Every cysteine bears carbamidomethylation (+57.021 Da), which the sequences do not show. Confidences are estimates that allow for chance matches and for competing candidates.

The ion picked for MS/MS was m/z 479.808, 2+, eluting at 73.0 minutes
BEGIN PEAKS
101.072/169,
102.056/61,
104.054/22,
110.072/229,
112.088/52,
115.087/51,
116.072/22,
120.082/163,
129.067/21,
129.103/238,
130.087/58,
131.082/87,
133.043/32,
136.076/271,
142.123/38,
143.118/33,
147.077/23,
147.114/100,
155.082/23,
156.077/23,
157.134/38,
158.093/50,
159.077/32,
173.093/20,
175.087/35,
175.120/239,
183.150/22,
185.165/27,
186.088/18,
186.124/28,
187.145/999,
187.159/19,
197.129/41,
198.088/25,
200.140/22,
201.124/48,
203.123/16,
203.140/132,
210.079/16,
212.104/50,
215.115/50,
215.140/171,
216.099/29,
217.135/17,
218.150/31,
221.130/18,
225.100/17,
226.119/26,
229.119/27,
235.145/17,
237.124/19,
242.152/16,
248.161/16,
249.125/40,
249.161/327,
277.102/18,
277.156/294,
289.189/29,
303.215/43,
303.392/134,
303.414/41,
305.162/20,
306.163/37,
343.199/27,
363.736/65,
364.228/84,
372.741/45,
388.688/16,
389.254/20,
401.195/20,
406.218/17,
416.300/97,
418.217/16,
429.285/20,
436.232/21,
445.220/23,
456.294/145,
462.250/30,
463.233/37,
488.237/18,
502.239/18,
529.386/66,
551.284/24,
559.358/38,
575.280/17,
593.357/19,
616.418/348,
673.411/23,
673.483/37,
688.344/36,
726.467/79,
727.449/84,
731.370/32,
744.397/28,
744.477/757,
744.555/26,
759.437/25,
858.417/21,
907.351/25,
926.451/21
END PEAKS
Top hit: TIQSILKR - secure, 99%
Modifications: none | Molecular formula: C42H79N13O12 | Monoisotopic mass: 957.5971 Da | Intensity explained: 48% | Bond coverage: 7 of 7 | Residues whose order the peaks leave open: none
Peak labels: 101.072 immonium Q, 112.088 immonium R-NH3, 158.093 y1-NH3, 175.120 y1, 187.145 a2, 197.129 b2-H2O, 198.088 int QS-H2O, 201.124 int SI, 215.140 b2, 216.099 int QS, 242.152 int IQ, 303.215 y2, 343.199 b3, 363.736 y6-H2O++, 364.228 y6-NH3++, 372.741 y6++, 416.300 y3, 429.285 y7++, 529.386 y4, 616.418 y5, 726.467 y6-H2O, 727.449 y6-NH3, 744.477 y6

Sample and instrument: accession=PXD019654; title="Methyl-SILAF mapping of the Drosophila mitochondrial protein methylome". The sample derives from Drosophila melanogaster. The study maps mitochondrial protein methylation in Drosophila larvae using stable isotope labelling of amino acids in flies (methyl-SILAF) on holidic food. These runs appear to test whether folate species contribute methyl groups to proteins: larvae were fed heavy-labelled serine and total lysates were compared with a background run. Proteolysis: trypsin. Fragmentation mode: HCD.